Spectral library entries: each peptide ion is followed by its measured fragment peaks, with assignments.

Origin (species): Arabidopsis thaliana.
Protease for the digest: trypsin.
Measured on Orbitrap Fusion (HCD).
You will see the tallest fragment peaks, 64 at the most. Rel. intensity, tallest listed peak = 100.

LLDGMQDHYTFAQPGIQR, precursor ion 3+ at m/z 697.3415
1434.701  6%
1433.698  5%
1394.630  7%
1393.625  3%
1319.677  9%
1318.671  7%
1296.524  8%
1295.525  8%
1181.607  23%
1180.602  12% y(10)
1175.521  4%
1168.461  6%
1167.460  5%
1164.578  3%
1097.419  4%
1096.423  3%
1018.550  31%
1017.547  21% y(9)
989.970  25%
981.453  6%
980.965  6%
949.354  6%
948.352  4%
933.428  86%
932.928  17%
932.365  4%
931.343  4%
924.919  21%
924.419  14%
923.924  5%
917.503  17%
916.494  13% y(8)
875.914  31%
875.413  10%
867.405  6%
866.907  4%
848.308  8%
847.298  4%
820.312  4%
781.883  5%
772.877  5%
769.431  18% y(7)
684.241  10%
681.373  6% y(6)-17
659.841  8%
656.247  5%
570.336  100% y(5)
569.216  3%
553.311  10% y(5)-17
473.283  12% y(4)
342.201  5% b(3)
341.193  3%
304.096  3% internal-DGM
303.177  8% y(2)
301.130  5% internal-HY
286.145  3%
285.672  14% y(5)^2+
253.093  5% internal-DH
244.092  3% internal-QD
227.175  21% b(2)
199.180  86% a(2)
175.119  12% y(1)
120.080  9% immonium F
110.071  7% immonium H
Match probability: 99%

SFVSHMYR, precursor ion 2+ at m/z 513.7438
939.452  1% y(7)
826.429  3%
812.450  2%
792.381  54% y(6)
775.357  2% y(6)-17
774.371  2% y(6)-18
729.377  2%
699.367  11%
693.313  89% y(5)
689.309  1% b(6)
676.288  4% y(5)-17
675.302  4% y(5)-18
630.307  2%
606.281  28% y(4)
602.315  3%
589.254  2% y(4)-17
540.258  1% b(5)-18
530.274  1%
519.199  1% internal-SHMY
504.738  3% p-18^2+
469.223  23% y(3)
455.211  2%
452.198  3% y(3)-17
413.719  6%
404.126  3%
396.695  19% y(6)^2+
387.688  2% y(6)-18^2+
356.139  5% internal-SHM
350.187  2%
347.160  23% y(5)^2+
338.182  6% y(2)
334.176  4% b(3)
329.645  1%
324.167  3% internal-VSH
321.156  1% y(2)-17
306.154  1% internal-VSH-18
303.682  1%
303.645  19% y(4)^2+
269.107  2% internal-HM
247.144  1% internal-FV
244.165  3%
235.108  48% b(2)
225.098  7% internal-SH
219.149  5% internal-FV-28
215.139  6%
208.072  2%
207.113  100% a(2)
197.128  1%
197.105  1% internal-SH-28
187.144  10%
187.108  3% internal-VS
175.119  12% y(1)
173.128  4%
169.134  3%
162.091  4%
159.112  2% internal-VS-28
158.093  1% y(1)-17
136.075  2% immonium Y
129.102  1%
120.081  13% immonium F
110.071  6% immonium H
88.040  2%
87.055  2%
86.096  3%
Match probability: 99%

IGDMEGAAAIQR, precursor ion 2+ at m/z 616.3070
1118.528  37% y(11)
1061.514  11% y(10)
946.480  22% y(9)
815.439  56% y(8)
797.430  8% y(8)-18
686.396  100% y(7)
629.369  12% y(6)
599.275  5%
558.337  25% y(5)
487.303  17% y(4)
433.137  8% internal-GDME
416.261  6% y(3)
341.182  13%
304.098  5% internal-GDM
303.180  7% y(2)
286.141  40% b(3)
247.075  6% internal-DM
231.190  5%
219.078  6% internal-DM-28
202.319  5%
183.149  5%
181.625  13%
175.119  16% y(1)
171.112  11% b(2)
168.895  4%
138.908  4%
135.185  4%
129.102  5%
104.053  6% immonium M
102.286  3%
99.056  3%
96.377  3%
93.996  2%
93.852  3%
89.637  2%
86.096  26% immonium L/I
Match probability: 99%